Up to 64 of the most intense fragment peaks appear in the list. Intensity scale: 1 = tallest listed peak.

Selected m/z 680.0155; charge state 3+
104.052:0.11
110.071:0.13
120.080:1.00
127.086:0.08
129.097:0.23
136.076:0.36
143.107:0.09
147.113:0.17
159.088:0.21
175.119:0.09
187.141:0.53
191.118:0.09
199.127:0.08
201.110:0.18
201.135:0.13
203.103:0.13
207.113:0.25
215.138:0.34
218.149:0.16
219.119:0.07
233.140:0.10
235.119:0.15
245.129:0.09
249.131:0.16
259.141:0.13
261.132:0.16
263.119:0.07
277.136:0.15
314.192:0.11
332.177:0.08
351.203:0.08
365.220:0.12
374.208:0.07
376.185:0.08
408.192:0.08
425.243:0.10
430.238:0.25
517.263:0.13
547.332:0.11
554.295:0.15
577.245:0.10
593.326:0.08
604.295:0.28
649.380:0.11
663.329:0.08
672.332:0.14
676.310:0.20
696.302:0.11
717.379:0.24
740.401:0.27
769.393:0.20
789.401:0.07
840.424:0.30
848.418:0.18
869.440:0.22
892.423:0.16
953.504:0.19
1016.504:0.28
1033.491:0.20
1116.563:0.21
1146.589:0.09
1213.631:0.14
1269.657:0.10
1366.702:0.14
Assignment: TIVWN[Deamidated]GPPGVFEFDIFAK - strong, 90%
Modified residues: deamidation on N5 | Formula: C100H140N20O26 | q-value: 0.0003 | Measured neutral mass: 2037.025 Da | Residues whose order the peaks leave open: T1-I2, V3-G6, P8-V10, D14-I15
Peak identities:
  120.080 F immonium
  147.113 y1
  187.141 a2
  215.138 b2
  218.149 y2
  351.203 int PPGV
  365.220 y3
  376.185 int VFE
  593.326 y5
  672.332 b6
  740.401 y6
  769.393 b7
  848.418 b8-18
  869.440 y7
  1016.504 y8
  1269.657 y11
  1366.702 y12

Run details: Digestion: trypsin.